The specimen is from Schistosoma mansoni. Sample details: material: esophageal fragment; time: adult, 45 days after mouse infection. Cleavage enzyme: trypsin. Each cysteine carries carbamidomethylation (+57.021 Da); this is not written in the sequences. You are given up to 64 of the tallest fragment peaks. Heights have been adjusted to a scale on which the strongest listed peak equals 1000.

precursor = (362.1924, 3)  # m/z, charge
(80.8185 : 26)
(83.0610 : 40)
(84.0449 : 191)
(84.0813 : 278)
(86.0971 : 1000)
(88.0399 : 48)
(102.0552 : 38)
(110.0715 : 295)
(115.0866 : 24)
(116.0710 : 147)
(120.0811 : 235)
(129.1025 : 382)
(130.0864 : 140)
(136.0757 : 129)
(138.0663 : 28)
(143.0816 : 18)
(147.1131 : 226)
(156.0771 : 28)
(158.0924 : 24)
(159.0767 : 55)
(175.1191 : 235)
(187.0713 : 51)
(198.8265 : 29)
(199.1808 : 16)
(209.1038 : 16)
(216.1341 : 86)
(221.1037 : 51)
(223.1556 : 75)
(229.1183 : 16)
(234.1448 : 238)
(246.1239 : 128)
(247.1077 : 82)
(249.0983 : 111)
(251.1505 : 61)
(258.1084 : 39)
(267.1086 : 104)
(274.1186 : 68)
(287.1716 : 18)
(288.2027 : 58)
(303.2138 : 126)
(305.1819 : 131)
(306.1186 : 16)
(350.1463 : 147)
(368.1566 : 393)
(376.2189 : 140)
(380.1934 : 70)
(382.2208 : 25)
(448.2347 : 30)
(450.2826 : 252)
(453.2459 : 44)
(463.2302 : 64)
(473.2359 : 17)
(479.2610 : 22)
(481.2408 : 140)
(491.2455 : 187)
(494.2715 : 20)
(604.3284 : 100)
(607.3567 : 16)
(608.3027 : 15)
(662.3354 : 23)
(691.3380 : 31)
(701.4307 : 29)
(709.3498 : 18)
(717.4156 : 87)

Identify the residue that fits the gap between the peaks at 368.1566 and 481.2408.
Measured gap 113.0842 versus residue mass 113.0841: a match to leucine or isoleucine (L/I).

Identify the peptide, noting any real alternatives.
TEHILDAASK
ID confidence: 0.99

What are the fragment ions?
84.0449: immonium E-H2O, 84.0813: immonium K-NH3, 86.0971: immonium L/I, 88.0399: immonium D, 102.0552: immonium E, 110.0715: immonium H, 115.0866: AA-CO internal, 129.1025: y1-H2O, 130.0864: y1-NH3, 143.0816: AA internal, 147.1131: y1, 159.0767: AS internal, 187.0713: DA internal, 216.1341: y2-H2O, 223.1556: HI-CO internal, 229.1183: LD internal, 234.1448: y2, 246.1239: y5++, 249.0983: EH-H2O internal, 251.1505: HI internal, 258.1084: DAA internal, 267.1086: EH internal, 287.1716: y3-H2O, 305.1819: y3, 350.1463: b3-H2O, 368.1566: b3, 376.2189: y4, 380.1934: EHI internal, 453.2459: a4, 463.2302: b4-H2O, 473.2359: y5-H2O, 479.2610: HILD internal, 481.2408: b4, 491.2455: y5, 604.3284: y6, 691.3380: b6-H2O, 709.3498: b6, 717.4156: y7

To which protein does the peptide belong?
Dehydrogenase/reductase SDR family member 1 (A0A5K4F1L1), residues 220 to 229.